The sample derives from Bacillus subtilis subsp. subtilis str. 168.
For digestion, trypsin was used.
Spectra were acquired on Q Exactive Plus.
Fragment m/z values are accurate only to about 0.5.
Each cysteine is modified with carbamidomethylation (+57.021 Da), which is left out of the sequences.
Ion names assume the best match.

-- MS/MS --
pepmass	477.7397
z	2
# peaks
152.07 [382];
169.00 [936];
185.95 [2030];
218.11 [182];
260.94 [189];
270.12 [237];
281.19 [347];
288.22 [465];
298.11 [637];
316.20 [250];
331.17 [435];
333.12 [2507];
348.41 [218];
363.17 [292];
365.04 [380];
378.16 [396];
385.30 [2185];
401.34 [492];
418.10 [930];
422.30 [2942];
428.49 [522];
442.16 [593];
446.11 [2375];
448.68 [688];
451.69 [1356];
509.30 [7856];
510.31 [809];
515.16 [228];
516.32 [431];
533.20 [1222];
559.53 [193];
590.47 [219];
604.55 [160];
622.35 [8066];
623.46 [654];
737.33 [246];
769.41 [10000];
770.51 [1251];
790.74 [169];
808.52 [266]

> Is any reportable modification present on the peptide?
Yes, report oxidation on M7.

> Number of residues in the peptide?
9 residues long.

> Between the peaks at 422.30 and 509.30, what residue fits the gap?
The residue matching the gap of 87.00 is serine (S), residue mass 87.03.

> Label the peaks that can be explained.
y2: 218.11
y3: 365.04
y4: 422.30
y5: 509.30
y6: 622.35
y7: 769.41
y7 2+: 385.30
b2: 185.95
b3: 333.12
b4: 446.11
b5: 533.20
b6: 590.47
b7: 737.33
b8: 808.52
b2-NH3: 169.00
b3-NH3: 316.20
b5-H2O: 515.16
b5-NH3: 516.32
y5 isotope: 510.31
y6 isotope: 623.46
y7 isotope: 770.51

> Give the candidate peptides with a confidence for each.
GQFISGM[+15.9949]AK (very strong)

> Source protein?
tRNA (guanine-N(7)-)-methyltransferase (trmB, O34522), residues 50 to 58.

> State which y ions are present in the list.
y2, y3, y4, y5, y6 and y7.

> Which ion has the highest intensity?
m/z 769.41 corresponds to y7, i.e. the last 7 residues (FISGMAK), charge 1+.

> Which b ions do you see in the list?
b2, b3, b4, b5, b6, b7 and b8.